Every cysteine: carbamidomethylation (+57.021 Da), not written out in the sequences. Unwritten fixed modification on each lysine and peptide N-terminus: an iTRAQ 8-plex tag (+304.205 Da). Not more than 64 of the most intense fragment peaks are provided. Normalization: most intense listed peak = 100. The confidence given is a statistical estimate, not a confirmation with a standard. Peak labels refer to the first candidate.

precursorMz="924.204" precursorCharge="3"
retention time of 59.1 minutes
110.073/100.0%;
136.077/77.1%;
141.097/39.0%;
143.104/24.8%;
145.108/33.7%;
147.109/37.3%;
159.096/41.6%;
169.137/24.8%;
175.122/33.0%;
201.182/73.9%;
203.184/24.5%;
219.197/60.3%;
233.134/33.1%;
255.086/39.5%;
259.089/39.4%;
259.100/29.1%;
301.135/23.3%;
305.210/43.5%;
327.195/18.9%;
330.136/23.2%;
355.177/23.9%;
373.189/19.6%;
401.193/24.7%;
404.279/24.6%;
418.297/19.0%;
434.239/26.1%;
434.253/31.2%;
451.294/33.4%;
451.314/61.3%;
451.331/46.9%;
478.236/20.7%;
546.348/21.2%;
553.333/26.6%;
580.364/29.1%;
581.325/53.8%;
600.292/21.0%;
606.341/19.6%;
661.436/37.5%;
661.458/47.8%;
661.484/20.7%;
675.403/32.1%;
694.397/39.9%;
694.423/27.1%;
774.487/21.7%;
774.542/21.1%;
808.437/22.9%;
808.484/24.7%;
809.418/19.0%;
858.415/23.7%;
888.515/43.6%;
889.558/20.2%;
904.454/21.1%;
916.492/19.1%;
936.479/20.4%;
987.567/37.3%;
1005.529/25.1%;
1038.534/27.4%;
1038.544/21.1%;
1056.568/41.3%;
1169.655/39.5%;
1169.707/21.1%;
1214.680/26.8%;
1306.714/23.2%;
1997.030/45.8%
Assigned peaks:
ion	m/z
y1 +K	451.314
y3 +PI	661.458
y4 +I	774.542
y5 +D	889.558
b1 +E	434.253
b2 +F	581.325
b3 +I	694.397
b4 +N	808.437
b6 +FT	1056.568
b7 +L	1169.655
b8 +H	1306.714
b14	1997.030
b6-H2O	1038.544
a2	553.333
Imm-H	110.073
Imm-Y	136.077
tag ion	305.210
Possible sequences:
- EFINFTLHYIADLDIPIK [0.99]
Monoisotopic mass: 2769.5567 Da

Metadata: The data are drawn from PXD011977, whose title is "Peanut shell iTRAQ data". Species sampled: Arachis hypogaea. Digestion protease: trypsin. Acquired on TripleTOF 5600.